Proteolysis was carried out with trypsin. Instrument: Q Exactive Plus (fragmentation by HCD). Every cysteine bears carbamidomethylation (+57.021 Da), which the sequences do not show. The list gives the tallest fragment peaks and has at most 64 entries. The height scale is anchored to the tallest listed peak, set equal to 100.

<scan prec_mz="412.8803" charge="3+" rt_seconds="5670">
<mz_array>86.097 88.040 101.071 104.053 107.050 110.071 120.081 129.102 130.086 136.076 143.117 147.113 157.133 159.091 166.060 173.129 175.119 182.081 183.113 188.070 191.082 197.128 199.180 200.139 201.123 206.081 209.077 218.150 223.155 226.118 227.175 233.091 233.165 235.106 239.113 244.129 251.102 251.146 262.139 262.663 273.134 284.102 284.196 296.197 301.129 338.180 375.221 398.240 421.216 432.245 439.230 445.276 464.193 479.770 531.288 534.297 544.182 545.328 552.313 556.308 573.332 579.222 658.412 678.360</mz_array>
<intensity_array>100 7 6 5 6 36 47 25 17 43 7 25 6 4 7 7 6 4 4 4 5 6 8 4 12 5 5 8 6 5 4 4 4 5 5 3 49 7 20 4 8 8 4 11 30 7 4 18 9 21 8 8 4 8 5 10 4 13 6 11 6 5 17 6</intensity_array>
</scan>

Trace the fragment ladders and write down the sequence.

The precursor m/z of 412.8803 at charge 3+ translates to a neutral mass of 1235.619 Da.

Beginning at water plus a proton (19.018), read the y ions from the C-terminus:
y1 147.113: +128.095 = K
y2 262.139: +115.026 = D
y3 375.221: +113.082 = L/I
y4 432.245: +57.024 = G
y5 545.328: +113.083 = L/I
y6 658.412: +113.084 = L/I
Intact peptide (MH+) less the final y ion: 578.21 = a gap (residues unknown)

Together the steps give [578.21]LLGLDK, with each open stretch written as its mass. Any L could be I.

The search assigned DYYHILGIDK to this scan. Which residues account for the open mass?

578.21: DYYH, 578.213 by calculation
The peptide's calculated mass is 1235.619 Da.

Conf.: very strong
Assigned peaks: 86.097: imm L/I, 251.102: a2, 136.076: imm Y, 110.071: imm H, 301.129: internal YH, 147.113: y1, 129.102: y1-H2O, 432.245: y4, 262.139: y2, 398.240: y7(2+), 658.412: y6, 130.086: y1-NH3, 545.328: y5, 479.770: y8(2+), 199.180: internal IL-CO, 273.134: internal YH-CO, 88.040: a1, 579.222: b4, 284.196: internal ILG, 227.175: internal IL, 375.221: y3, 464.193: internal YYH, 244.129: y2-H2O
Further peaks fit a co-eluting peptide: SIHTLLQNLAK [z=3] - 201.123: b2, 218.150: y2, 338.180: b3, 439.230: b4, 445.276: y4, 552.313: b5, 573.332: y5